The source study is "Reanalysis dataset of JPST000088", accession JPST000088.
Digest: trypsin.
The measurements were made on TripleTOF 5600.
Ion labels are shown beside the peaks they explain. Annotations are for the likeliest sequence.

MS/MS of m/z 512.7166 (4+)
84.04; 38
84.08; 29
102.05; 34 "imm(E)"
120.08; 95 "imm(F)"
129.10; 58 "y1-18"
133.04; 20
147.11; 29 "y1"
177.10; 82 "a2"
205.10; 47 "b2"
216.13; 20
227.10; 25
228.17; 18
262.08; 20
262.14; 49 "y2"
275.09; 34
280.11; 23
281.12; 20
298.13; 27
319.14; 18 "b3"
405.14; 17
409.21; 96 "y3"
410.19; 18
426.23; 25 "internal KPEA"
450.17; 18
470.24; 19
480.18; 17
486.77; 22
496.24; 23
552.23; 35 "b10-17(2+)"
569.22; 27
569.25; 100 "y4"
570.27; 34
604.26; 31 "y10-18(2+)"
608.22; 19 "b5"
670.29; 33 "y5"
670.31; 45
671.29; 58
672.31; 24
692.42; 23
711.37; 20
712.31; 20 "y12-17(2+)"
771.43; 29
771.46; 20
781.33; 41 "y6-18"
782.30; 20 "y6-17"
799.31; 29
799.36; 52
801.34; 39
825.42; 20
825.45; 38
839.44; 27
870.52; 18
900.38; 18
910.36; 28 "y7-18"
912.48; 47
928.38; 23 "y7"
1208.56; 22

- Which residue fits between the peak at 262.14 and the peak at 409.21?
  Measured gap 147.07 versus residue mass 147.07: a match to phenylalanine (F).

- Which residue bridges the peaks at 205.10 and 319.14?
  The step is 114.04; asparagine (N) has residue mass 114.04 and matches it.

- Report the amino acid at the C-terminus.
  That is lysine (K).

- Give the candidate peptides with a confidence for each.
  GFNC[Carbamidomethyl]ESKPEAEETC[Carbamidomethyl]FDK (prob. 0.99)

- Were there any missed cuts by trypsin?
  None present.